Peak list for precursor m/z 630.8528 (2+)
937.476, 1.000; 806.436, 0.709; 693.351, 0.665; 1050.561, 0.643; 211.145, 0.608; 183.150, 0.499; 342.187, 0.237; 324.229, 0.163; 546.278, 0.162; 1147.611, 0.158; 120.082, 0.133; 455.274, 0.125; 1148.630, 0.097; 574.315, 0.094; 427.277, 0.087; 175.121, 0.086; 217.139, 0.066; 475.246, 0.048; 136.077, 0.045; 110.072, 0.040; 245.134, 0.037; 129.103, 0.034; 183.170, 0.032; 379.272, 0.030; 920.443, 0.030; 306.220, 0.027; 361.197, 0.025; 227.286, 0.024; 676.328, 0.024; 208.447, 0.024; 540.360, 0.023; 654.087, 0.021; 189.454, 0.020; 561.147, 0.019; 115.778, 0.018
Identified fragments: {"y7": 937.48, "y6": 806.44, "y5": 693.35, "y8": 1050.56, "b2": 211.15, "a2": 183.15, "PLM internal": 342.19, "b3": 324.23, "y4": 546.28, "y9": 1147.61, "imm(F)": 120.08, "b4": 455.27, "y9++": 574.32, "a4": 427.28, "y1": 175.12, "LM-CO internal": 217.14, "y3": 475.25, "LM internal": 245.13, "y7-NH3": 920.44, "b3-H2O": 306.22, "y2": 361.20, "y5-NH3": 676.33}
ID: LPLMIFANWR 0.99
Chemical formula: C61H93N15O12S
Theoretical neutral mass: 1259.6849 Da
Mass error: +4.9 ppm
Protein match: Acetyl-CoA carboxylase 2 (ACACB, O00763)
Residues: 2149-2158
Measured neutral mass: 1259.691 Da

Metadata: The sample under study is from Homo sapiens. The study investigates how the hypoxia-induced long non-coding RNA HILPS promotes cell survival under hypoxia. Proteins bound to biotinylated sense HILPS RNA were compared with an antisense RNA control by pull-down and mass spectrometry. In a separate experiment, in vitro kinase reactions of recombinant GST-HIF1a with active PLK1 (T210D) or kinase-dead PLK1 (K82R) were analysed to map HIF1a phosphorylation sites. Recorded for this sample: material: RNA pull-down eluate; treatment: bait: biotinylated sense HILPS RNA. Digestion enzyme: trypsin. Setup: Q Exactive, HCD.